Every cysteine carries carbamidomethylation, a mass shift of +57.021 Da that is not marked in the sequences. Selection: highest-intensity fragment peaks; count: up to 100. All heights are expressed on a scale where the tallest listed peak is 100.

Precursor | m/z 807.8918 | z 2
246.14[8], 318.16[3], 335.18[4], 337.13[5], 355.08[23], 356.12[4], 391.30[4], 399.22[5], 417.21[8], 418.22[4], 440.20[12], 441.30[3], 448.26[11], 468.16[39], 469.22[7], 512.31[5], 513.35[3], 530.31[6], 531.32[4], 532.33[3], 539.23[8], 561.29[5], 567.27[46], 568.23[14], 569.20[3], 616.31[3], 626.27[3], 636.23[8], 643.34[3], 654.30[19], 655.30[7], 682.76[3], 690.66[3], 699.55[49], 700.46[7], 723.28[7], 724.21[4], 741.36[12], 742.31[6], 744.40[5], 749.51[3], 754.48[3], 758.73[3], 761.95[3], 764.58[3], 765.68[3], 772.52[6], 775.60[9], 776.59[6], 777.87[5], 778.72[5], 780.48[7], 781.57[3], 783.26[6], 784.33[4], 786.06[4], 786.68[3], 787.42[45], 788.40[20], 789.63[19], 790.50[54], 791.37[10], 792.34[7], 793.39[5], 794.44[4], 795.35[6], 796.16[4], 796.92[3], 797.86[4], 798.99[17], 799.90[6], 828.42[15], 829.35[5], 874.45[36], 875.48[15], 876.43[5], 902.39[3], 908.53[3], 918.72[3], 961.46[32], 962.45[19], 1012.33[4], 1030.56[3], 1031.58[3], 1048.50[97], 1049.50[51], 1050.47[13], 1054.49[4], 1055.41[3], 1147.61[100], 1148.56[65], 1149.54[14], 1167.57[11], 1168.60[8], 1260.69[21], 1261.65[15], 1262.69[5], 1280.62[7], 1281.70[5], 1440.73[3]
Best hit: GCHIVSSSPEILCR, almost certain
Mods: only the fixed ones
Elemental formula: C66H111N21O22S2
Species: Chlamydomonas reinhardtii
Neutral mass: 1613.769 Da
Stretches of unproven order: G1-C2, P9-E10
Interpreted peaks:
| m/z | ion |
|---|---|
| 1147.61 | y10 |
| 1048.50 | y9 |
| 1148.56 | y10 iso1 |
| 1049.50 | y9 iso1 |
| 699.55 | y12++ |
| 567.27 | b5 |
| 787.42 | y6 |
| 468.16 | b4 |
| 874.45 | y7 |
| 961.46 | y8 |
| 355.08 | b3 |
| 1260.69 | y11 |
| 788.40 | y6 iso1 |
| 962.45 | y8 iso1 |
| 654.30 | b6 |
| 798.99 | precursor-H2O++ |
| 1261.65 | y11 iso1 |
| 828.42 | b8 |
| 875.48 | y7 iso1 |
| 568.23 | b5 iso1 |
| 741.36 | b7 |
| 440.20 | a4 |
| 1167.57 | b11 |
| 448.26 | y3 |
| 636.23 | b6-H2O |
| 1168.60 | b11 iso1 |
| 539.23 | a5 |
| 469.22 | b4 iso1 |
| 723.28 | b7-H2O |
| 655.30 | b6 iso1 |
| 1280.62 | b12 |
| 742.31 | b7 iso1 |
| 829.35 | b8 iso1 |
| 561.29 | y4 |
| 337.13 | b3-H2O |
| 1281.70 | b12 iso1 |
| 356.12 | b3 iso1 |
| 335.18 | y2 |
| 1054.49 | b10 |
| 724.21 | b7-H2O iso1 |
| 1030.56 | y9-H2O |
| 1440.73 | b13 |
| 318.16 | y2-NH3 |
| 626.27 | a6 |

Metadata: Taxon: Chlamydomonas reinhardtii. Recorded for this sample: run type: fraction series; material: whole cells; fraction: 50. enzyme=trypsin. The fragments were produced by CID. Expect fragment mass errors of up to 0.5 m/z.